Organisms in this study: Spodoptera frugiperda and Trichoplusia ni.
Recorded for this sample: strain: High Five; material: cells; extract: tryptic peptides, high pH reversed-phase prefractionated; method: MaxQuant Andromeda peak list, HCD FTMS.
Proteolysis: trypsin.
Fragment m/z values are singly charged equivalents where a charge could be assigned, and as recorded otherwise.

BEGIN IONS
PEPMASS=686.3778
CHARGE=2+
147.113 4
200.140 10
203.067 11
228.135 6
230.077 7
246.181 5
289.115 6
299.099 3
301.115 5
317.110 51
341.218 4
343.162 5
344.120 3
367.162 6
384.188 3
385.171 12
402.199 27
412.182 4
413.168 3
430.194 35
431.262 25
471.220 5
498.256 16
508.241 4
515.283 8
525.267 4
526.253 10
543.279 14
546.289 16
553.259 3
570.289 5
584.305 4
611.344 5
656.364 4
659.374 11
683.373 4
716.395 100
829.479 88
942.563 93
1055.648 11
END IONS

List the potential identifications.
SDNILLGLDGQVK
Confidence: 99%

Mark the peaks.
| m/z | ion |
|---|---|
| 147.113 | y1 |
| 200.140 | int(NI-CO) |
| 203.067 | b2 |
| 228.135 | int(NI) |
| 230.077 | int(DN) |
| 246.181 | y2 |
| 289.115 | a3 |
| 299.099 | b3-H2O |
| 301.115 | int(DGQ) |
| 317.110 | b3 |
| 341.218 | int(NIL) |
| 343.162 | int(DNI) |
| 402.199 | a4 |
| 412.182 | b4-H2O |
| 413.168 | b4-NH3 |
| 430.194 | b4 |
| 431.262 | y4 |
| 515.283 | a5 |
| 525.267 | b5-H2O |
| 526.253 | b5-NH3 |
| 543.279 | b5 |
| 546.289 | y5 |
| 656.364 | b6 |
| 659.374 | y6 |
| 716.395 | y7 |
| 829.479 | y8 |
| 942.563 | y9 |
| 1055.648 | y10 |

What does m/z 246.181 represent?
Ion: y2. m/z: 246.181. Corresponds to the last 2 residues (VK), charge 1+.

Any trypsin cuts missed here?
It has none.

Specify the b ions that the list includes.
b2, b3, b4, b5 and b6.

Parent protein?
non-specific serine/threonine protein kinase (LOC118262202, A0A9R0CU19, Spodoptera frugiperda), residues 437 to 449; it is shared, with other genes numbering 2.